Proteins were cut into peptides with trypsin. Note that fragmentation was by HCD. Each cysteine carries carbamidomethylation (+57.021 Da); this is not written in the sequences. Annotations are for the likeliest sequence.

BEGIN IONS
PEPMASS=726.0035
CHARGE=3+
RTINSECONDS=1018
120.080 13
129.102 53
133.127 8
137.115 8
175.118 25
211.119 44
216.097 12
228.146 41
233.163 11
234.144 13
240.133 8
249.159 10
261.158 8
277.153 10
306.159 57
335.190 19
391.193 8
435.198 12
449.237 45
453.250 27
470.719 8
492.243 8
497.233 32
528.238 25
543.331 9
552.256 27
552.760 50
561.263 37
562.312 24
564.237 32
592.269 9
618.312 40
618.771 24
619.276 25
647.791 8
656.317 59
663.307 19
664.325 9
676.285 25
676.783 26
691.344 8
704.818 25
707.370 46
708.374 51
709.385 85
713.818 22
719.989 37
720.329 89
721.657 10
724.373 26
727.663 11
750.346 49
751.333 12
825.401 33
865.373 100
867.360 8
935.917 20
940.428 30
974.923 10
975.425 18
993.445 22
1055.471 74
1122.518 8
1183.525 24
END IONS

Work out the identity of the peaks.
m/z 175.12: y(1) +R
m/z 306.16: y(2) +M
m/z 435.20: y(3) +E
m/z 564.24: y(4) +E
m/z 663.31: y(5) +V
m/z 750.35: y(6) +S
m/z 865.37: y(7) +D
m/z 993.45: y(8) +K
m/z 497.23: y(8) 2+
m/z 561.26: y(9) 2+ +Q
m/z 618.77: y(10) 2+ +D
m/z 676.29: y(11) 2+ +D
m/z 974.92: y(16) 2+
m/z 228.15: b(2) +AR
m/z 453.25: b(4) +PQ
m/z 825.40: b(7) +EKD
m/z 940.43: b(8) +D
m/z 470.72: b(8) 2+
m/z 1055.47: b(9) +D
m/z 528.24: b(9) 2+
m/z 1183.53: b(10) +Q
m/z 592.27: b(10) 2+
m/z 656.32: b(11) 2+ +K
m/z 713.82: b(12) 2+ +D
m/z 935.92: b(16) 2+
m/z 552.26: y(9)-H2O 2+
m/z 552.76: y(9)-NH3 2+
m/z 211.12: b(2)-NH3
m/z 647.79: b(11)-NH3 2+
m/z 704.82: b(12)-H2O 2+
m/z 719.99: parent-H2O 3+
m/z 720.33: parent-NH3 3+
m/z 619.28: y(10) 2+ isotope
m/z 676.78: y(11) 2+ isotope
m/z 975.43: y(16) 2+ isotope

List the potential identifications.
ARPQEKDDDQKDSVEEMR, near certain, 99%

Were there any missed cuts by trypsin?
The chain stayed uncut after K6 and K11, which makes 2.